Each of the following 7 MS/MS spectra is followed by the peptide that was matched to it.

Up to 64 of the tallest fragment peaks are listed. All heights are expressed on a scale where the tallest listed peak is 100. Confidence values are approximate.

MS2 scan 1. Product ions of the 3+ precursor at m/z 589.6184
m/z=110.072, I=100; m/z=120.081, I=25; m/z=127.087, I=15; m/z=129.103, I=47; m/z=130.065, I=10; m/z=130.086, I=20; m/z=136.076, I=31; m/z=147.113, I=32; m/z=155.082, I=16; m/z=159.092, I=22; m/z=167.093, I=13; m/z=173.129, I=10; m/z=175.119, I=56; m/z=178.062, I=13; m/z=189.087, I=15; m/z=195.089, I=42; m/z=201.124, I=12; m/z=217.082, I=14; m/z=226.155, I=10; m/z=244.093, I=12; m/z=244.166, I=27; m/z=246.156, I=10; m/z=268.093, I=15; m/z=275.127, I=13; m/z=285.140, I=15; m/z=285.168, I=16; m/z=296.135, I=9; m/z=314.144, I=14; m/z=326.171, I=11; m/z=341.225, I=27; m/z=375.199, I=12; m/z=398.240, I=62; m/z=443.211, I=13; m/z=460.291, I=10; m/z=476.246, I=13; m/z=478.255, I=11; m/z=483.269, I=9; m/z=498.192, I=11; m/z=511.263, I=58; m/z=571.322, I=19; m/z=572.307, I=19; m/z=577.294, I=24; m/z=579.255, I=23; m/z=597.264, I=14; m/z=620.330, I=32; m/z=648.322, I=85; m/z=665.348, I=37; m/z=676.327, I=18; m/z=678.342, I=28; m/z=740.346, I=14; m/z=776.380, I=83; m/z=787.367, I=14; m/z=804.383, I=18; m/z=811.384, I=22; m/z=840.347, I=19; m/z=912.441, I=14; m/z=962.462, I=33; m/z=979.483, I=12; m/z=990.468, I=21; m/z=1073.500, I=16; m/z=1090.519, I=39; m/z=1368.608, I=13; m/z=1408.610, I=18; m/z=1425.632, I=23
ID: RQPEHQWQYDGPPK via the M+1 peak (99%)
PTMs: none | Theoretical neutral mass: 1764.8332 Da | Share of listed intensity explained: 57% | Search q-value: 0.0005 | Precursor neutral mass: 1765.833 Da (M+1 peak)
Assignments:
| m/z | ion |
|---|---|
| 147.113 | y1+ |
| 244.166 | y2+ |
| 398.240 | y4+ |
| 676.327 | y6+ |
| 804.383 | y7+ |
| 990.468 | y8+ |
| 285.168 | b2+ |
| 511.263 | b4+ |
| 648.322 | b5+ |
| 776.380 | b6+ |
| 962.462 | b7+ |
| 1090.519 | b8+ |
| 1368.608 | b10+ |
| 1425.632 | b11+ |
| 129.103 | y1-H2O+ |
| 130.086 | y1-NH3+ |
| 226.155 | y2-H2O+ |
| 787.367 | y7-NH3+ |
| 1073.500 | b8-NH3+ |
| 1408.610 | b11-NH3+ |
| 483.269 | a4+ |
| 620.330 | a5+ |
| 127.087 | int. GP-CO |
| 155.082 | int. GP |
| 110.072 | H immonium |
| 136.076 | Y immonium |
| 159.092 | W immonium |

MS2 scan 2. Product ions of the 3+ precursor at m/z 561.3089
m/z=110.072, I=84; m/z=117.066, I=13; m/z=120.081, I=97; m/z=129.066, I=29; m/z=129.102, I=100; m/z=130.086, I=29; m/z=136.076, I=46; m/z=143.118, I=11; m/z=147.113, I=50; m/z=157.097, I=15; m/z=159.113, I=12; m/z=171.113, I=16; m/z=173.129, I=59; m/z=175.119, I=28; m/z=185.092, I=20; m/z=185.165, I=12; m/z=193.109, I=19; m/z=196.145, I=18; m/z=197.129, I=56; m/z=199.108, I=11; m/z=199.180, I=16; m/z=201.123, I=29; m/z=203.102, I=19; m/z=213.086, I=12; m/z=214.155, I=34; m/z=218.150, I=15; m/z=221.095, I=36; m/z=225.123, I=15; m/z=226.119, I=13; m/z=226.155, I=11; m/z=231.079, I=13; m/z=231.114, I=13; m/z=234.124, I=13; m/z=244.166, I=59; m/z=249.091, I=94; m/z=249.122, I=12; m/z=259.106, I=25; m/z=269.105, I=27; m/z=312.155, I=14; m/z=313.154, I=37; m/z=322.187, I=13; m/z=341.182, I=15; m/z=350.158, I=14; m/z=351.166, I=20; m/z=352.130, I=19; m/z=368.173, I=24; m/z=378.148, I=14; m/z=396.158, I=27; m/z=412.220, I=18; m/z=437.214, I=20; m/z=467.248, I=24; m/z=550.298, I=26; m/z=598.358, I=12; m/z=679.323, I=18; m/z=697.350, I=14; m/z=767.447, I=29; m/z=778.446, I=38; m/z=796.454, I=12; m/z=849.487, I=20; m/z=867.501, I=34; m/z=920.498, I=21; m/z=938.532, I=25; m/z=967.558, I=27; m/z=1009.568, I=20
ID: QIGSVTESIDAHLLAK (85%)
PTMs: none | Theoretical neutral mass: 1680.9046 Da | Share of listed intensity explained: 25% | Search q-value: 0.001 | Precursor neutral mass: 1680.905 Da | Peptide ends: one end was not made by the enzyme
Assignments:
| m/z | ion |
|---|---|
| 147.113 | y1+ |
| 218.150 | y2+ |
| 767.447 | y7+ |
| 967.558 | y9+ |
| 129.102 | y1-H2O+ |
| 130.086 | y1-NH3+ |
| 201.123 | y2-NH3+ |
| 225.123 | b2-NH3+ |
| 697.350 | b7-H2O+ |
| 214.155 | a2+ |
| 110.072 | H immonium |

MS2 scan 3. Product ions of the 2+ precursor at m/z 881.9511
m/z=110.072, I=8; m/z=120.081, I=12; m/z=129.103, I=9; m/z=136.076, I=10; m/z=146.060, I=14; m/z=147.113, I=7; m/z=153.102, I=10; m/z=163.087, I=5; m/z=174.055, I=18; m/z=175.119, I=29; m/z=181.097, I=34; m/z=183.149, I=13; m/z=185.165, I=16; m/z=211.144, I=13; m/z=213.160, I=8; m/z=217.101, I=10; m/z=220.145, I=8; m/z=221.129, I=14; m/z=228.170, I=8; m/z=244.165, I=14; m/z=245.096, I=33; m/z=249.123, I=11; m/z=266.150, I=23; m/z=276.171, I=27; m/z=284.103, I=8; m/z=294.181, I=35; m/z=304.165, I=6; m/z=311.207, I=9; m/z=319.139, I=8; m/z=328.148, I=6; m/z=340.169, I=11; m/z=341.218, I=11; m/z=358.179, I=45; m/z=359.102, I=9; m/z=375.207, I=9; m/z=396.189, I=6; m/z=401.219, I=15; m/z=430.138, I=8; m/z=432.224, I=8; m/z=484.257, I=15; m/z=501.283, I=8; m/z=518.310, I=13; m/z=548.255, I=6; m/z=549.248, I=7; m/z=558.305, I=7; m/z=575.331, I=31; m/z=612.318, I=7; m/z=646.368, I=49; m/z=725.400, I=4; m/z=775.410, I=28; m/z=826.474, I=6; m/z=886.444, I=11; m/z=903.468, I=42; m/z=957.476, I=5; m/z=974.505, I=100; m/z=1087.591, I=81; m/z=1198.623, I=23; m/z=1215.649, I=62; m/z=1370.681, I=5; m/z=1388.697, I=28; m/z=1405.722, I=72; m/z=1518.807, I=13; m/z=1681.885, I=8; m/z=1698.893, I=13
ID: M(ox)PLW(kyn)QLAQEAGPFVR (85%)
PTMs: oxidation on M1 and oxidation to kynurenine on W4 | Theoretical neutral mass: 1761.8872 Da | Share of listed intensity explained: 76% | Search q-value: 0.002 | Precursor neutral mass: 1761.888 Da
Assignments:
| m/z | ion |
|---|---|
| 175.119 | y1+ |
| 518.310 | y4+ |
| 575.331 | y5+ |
| 646.368 | y6+ |
| 775.410 | y7+ |
| 903.468 | y8+ |
| 974.505 | y9+ |
| 1087.591 | y10+ |
| 1215.649 | y11+ |
| 1405.722 | y12+ |
| 1518.807 | y13+ |
| 245.096 | b2+ |
| 358.179 | b3+ |
| 548.255 | b4+ |
| 501.283 | y4-NH3+ |
| 558.305 | y5-NH3+ |
| 886.444 | y8-NH3+ |
| 957.476 | y9-NH3+ |
| 1198.623 | y11-NH3+ |
| 1388.697 | y12-NH3+ |
| 181.097 | b2-CH4SO+ |
| 294.181 | b3-CH4SO+ |
| 340.169 | b3-H2O+ |
| 484.257 | b4-CH4SO+ |
| 612.318 | b5-CH4SO+ |
| 725.400 | b6-CH4SO+ |
| 217.101 | a2+ |
| 183.149 | int. PL-CO |
| 211.144 | int. PL |
| 276.171 | int. LW(kyn)-CO |
| 304.165 | int. LW(kyn) |
| 319.139 | int. W(kyn)Q |
| 401.219 | int. PLW(kyn) |
| 432.224 | int. LW(kyn)Q |
| 120.081 | F immonium |

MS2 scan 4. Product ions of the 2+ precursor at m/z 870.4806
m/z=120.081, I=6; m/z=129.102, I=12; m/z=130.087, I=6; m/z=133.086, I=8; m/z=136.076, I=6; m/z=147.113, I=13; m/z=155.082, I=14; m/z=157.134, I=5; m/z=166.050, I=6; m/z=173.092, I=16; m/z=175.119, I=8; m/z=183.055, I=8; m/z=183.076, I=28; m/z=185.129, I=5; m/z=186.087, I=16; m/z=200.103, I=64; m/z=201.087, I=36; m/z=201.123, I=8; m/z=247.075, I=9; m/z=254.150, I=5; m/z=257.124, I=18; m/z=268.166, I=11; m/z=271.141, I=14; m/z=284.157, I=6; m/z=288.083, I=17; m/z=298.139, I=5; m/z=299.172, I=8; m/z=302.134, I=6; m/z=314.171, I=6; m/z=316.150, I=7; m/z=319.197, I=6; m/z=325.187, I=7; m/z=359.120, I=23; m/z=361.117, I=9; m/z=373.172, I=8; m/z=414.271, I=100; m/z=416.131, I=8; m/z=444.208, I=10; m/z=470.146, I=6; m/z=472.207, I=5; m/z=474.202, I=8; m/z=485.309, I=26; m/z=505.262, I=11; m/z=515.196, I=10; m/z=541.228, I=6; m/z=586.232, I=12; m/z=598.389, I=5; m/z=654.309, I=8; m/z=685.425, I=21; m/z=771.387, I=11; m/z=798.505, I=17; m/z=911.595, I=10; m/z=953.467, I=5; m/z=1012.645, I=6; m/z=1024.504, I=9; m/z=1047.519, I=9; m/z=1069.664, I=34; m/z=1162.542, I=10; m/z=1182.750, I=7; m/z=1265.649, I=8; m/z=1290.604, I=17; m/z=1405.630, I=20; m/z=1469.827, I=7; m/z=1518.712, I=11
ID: AQAN(deam)GDIGTIISLAPGLK (98%)
PTMs: deamidation on N4 | Theoretical neutral mass: 1738.9465 Da | Share of listed intensity explained: 53% | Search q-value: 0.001 | Precursor neutral mass: 1738.947 Da
Assignments:
| m/z | ion |
|---|---|
| 147.113 | y1+ |
| 414.271 | y4+ |
| 485.309 | y5+ |
| 598.389 | y6+ |
| 685.425 | y7+ |
| 798.505 | y8+ |
| 911.595 | y9+ |
| 1012.645 | y10+ |
| 1069.664 | y11+ |
| 1182.750 | y12+ |
| 1469.827 | y15+ |
| 200.103 | b2+ |
| 271.141 | b3+ |
| 129.102 | y1-H2O+ |
| 130.087 | y1-NH3+ |
| 183.076 | b2-NH3+ |
| 155.082 | int. PG |
| 157.134 | int. LA-CO |
| 185.129 | int. LA |
| 201.123 | int. IS |
| 268.166 | int. PGL |
| 288.083 | int. N(deam)GD |
| 359.120 | int. AN(deam)GD |

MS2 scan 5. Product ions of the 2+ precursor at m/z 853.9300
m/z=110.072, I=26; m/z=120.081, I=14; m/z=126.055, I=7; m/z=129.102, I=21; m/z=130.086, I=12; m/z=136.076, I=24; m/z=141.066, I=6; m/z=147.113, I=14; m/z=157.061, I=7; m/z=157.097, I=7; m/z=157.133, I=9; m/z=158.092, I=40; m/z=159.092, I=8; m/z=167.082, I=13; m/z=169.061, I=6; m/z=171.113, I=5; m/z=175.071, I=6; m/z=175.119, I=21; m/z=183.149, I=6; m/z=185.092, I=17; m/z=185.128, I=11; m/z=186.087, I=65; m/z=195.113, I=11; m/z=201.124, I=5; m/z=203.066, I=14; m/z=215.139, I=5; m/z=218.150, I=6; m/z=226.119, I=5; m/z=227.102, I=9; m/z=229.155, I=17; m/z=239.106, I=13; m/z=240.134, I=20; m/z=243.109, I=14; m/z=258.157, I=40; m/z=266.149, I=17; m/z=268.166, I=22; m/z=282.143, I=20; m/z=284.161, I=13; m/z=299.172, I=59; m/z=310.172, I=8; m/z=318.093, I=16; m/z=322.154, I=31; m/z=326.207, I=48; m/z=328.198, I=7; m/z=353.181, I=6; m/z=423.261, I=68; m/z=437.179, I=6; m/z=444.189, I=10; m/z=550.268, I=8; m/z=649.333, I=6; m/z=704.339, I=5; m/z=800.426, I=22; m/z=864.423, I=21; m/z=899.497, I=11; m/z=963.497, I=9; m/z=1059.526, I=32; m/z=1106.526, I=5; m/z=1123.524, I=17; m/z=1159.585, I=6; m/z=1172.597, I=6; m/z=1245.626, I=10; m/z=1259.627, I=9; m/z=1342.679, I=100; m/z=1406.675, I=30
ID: NALPSVC(cam)VSQVLDM(ox)R via the M+2 peak (99%)
PTMs: carbamidomethylation on C7 and oxidation on M14 | Theoretical neutral mass: 1703.8335 Da | Share of listed intensity explained: 52% | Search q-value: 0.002 | Precursor neutral mass: 1705.845 Da (M+2 peak)
Assignments:
| m/z | ion |
|---|---|
| 175.119 | y1+ |
| 322.154 | y2+ |
| 437.179 | y3+ |
| 550.268 | y4+ |
| 649.333 | y5+ |
| 864.423 | y7+ |
| 963.497 | y8+ |
| 1123.524 | y9+ |
| 1406.675 | y12+ |
| 186.087 | b2+ |
| 299.172 | b3+ |
| 258.157 | y2-CH4SO+ |
| 800.426 | y7-CH4SO+ |
| 899.497 | y8-CH4SO+ |
| 1059.526 | y9-CH4SO+ |
| 1245.626 | y11-CH4SO+ |
| 1342.679 | y12-CH4SO+ |
| 169.061 | b2-NH3+ |
| 282.143 | b3-NH3+ |
| 158.092 | a2+ |
| 266.149 | int. PSV-H2O |
| 284.161 | int. PSV |
| 444.189 | int. PSVC(cam) |

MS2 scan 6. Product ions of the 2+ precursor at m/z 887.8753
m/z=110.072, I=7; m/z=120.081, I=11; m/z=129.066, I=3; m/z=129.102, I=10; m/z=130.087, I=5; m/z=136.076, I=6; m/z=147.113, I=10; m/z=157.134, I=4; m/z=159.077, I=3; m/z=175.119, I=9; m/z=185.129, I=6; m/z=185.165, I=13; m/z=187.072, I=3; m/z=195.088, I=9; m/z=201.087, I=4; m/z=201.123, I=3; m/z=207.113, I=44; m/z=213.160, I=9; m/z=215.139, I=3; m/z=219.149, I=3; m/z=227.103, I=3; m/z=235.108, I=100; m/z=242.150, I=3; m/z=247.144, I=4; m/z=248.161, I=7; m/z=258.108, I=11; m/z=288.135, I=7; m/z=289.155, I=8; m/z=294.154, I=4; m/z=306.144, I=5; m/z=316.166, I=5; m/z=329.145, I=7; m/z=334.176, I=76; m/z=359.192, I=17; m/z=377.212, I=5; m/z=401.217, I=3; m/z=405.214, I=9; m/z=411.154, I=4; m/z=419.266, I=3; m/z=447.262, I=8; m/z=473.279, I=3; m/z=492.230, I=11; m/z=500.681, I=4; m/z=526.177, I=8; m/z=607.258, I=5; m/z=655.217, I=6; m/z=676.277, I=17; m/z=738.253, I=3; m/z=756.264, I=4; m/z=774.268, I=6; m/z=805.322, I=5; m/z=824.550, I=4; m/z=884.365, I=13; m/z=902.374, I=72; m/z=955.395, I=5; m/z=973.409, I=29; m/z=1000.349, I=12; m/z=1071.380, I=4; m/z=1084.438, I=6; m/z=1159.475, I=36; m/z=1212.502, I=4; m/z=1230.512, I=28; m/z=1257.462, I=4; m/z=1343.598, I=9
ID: SFVIAGEAPES(ph)DDETK (98%)
PTMs: phosphorylation on S11 | Theoretical neutral mass: 1773.7346 Da | Share of listed intensity explained: 81% | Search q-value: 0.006 | Precursor neutral mass: 1773.736 Da
Assignments:
| m/z | ion |
|---|---|
| 147.113 | y1+ |
| 248.161 | y2+ |
| 492.230 | y4+ |
| 607.258 | y5+ |
| 1000.349 | y8+ |
| 500.681 | y8++ |
| 1071.380 | y9+ |
| 1257.462 | y11+ |
| 235.108 | b2+ |
| 334.176 | b3+ |
| 447.262 | b4+ |
| 129.102 | y1-H2O+ |
| 130.087 | y1-NH3+ |
| 359.192 | y3-H2O+ |
| 676.277 | y6-H3PO4+ |
| 805.322 | y7-H3PO4+ |
| 902.374 | y8-H3PO4+ |
| 973.409 | y9-H3PO4+ |
| 1159.475 | y11-H3PO4+ |
| 1230.512 | y12-H3PO4+ |
| 1343.598 | y13-H3PO4+ |
| 316.166 | b3-H2O+ |
| 207.113 | a2+ |
| 419.266 | a4+ |
| 129.066 | int. AG |
| 157.134 | int. IA-CO |
| 159.077 | int. GE-CO |
| 185.129 | int. IA |
| 185.165 | int. VI-CO |
| 187.072 | int. GE |
| 201.087 | int. EA |
| 213.160 | int. VI |
| 219.149 | int. FV-CO |
| 227.103 | int. PE |
| 242.150 | int. IAG |
| 247.144 | int. FV |
| 258.108 | int. AGE |
| 329.145 | int. AGEA |
| 120.081 | F immonium |

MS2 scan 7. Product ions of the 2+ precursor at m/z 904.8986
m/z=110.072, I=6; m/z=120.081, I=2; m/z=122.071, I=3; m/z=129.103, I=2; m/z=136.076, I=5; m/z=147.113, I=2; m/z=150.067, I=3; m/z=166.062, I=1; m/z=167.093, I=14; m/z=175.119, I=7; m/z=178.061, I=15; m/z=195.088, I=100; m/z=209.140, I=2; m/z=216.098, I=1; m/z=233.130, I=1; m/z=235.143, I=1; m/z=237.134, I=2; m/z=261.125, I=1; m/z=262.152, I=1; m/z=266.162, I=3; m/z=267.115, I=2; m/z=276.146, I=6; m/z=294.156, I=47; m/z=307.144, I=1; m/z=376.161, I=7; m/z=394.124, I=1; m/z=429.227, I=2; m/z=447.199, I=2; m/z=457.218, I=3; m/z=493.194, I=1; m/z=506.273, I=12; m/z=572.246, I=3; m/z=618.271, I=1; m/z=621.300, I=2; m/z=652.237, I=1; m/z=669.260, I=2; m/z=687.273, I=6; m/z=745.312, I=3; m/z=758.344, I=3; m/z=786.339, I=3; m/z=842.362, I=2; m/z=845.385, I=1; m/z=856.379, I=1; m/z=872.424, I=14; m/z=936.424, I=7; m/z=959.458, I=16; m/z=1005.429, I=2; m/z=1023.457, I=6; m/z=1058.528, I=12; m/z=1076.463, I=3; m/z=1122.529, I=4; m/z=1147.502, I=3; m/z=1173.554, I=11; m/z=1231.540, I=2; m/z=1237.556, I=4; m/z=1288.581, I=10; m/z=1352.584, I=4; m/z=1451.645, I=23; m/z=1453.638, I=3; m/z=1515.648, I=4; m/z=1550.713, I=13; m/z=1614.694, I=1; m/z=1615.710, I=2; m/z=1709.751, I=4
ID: GHVYDDVSPAM(ox)DLW(diox)R (90%)
PTMs: oxidation on M11 and dioxidation on W14 | Theoretical neutral mass: 1807.7835 Da | Share of listed intensity explained: 84% | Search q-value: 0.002 | Precursor neutral mass: 1807.783 Da
Assignments:
| m/z | ion |
|---|---|
| 175.119 | y1+ |
| 506.273 | y3+ |
| 621.300 | y4+ |
| 936.424 | y7+ |
| 1023.457 | y8+ |
| 1122.529 | y9+ |
| 1237.556 | y10+ |
| 1352.584 | y11+ |
| 1515.648 | y12+ |
| 195.088 | b2+ |
| 294.156 | b3+ |
| 457.218 | b4+ |
| 572.246 | b5+ |
| 687.273 | b6+ |
| 786.339 | b7+ |
| 376.161 | y2-NH3+ |
| 872.424 | y7-CH4SO+ |
| 959.458 | y8-CH4SO+ |
| 1058.528 | y9-CH4SO+ |
| 1173.554 | y10-CH4SO+ |
| 1288.581 | y11-CH4SO+ |
| 1451.645 | y12-CH4SO+ |
| 1550.713 | y13-CH4SO+ |
| 276.146 | b3-H2O+ |
| 669.260 | b6-H2O+ |
| 167.093 | a2+ |
| 266.162 | a3+ |
| 429.227 | a4+ |
| 758.344 | a7+ |
| 209.140 | int. HV-CO |
| 237.134 | int. HV |
| 394.124 | int. YDD |
| 493.194 | int. VYDD |
| 110.072 | H immonium |
| 136.076 | Y immonium |

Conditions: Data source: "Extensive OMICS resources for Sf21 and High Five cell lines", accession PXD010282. Species listed for the study: Spodoptera frugiperda and Trichoplusia ni. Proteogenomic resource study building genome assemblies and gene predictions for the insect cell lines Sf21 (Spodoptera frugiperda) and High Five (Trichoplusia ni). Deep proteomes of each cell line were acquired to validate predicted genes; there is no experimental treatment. Enzyme used for proteolysis: trypsin. Fragments with a clear isotope pattern were recalculated as singly charged ions.